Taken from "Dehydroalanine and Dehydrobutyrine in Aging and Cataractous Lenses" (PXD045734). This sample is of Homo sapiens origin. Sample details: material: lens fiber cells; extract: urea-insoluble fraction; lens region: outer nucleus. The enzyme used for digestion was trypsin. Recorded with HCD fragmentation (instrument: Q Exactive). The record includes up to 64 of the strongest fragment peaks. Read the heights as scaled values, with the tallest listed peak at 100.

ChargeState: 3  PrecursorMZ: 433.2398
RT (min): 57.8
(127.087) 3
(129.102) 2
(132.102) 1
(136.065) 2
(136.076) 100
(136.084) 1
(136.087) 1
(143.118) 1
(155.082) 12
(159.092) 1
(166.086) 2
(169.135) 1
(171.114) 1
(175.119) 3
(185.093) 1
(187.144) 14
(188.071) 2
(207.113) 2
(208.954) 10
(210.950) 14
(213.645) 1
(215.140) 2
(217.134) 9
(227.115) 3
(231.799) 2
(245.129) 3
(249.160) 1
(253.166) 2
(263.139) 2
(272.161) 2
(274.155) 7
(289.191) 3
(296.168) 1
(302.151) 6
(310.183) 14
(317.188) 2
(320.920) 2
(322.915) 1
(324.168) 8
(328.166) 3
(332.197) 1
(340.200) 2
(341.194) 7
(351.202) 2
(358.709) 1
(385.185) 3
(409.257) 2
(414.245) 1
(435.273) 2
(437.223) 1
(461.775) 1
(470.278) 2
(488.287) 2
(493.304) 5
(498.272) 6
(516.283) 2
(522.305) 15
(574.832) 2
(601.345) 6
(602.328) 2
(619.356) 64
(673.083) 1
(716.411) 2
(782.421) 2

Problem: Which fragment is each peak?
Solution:
166.086 → y1 +F
435.273 → y3 +RL
522.305 → y4 +S
619.356 → y5 +P
310.183 → y5^2
782.421 → y6 +Y
215.140 → b2 +TL
272.161 → b3 +G
516.283 → b5 +PF
601.345 → y5-H2O
602.328 → y5-NH3
351.202 → b4-H2O
498.272 → b5-H2O
187.144 → a2
488.287 → a5
127.087 → GP-CO internal
143.118 → LG-CO internal
155.082 → GP internal
171.114 → LG internal
185.093 → PS internal
217.134 → PF-CO internal
245.129 → PF internal
302.151 → GPF internal
341.194 → PSR internal
136.076 → immonium Y

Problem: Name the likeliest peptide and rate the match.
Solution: TLGPFYPSRLF
ID confidence: 99%
Competing matches: none close

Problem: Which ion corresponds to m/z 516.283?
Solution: m/z 516.283, ion b5, the first 5 residues (TLGPF), charge 1+.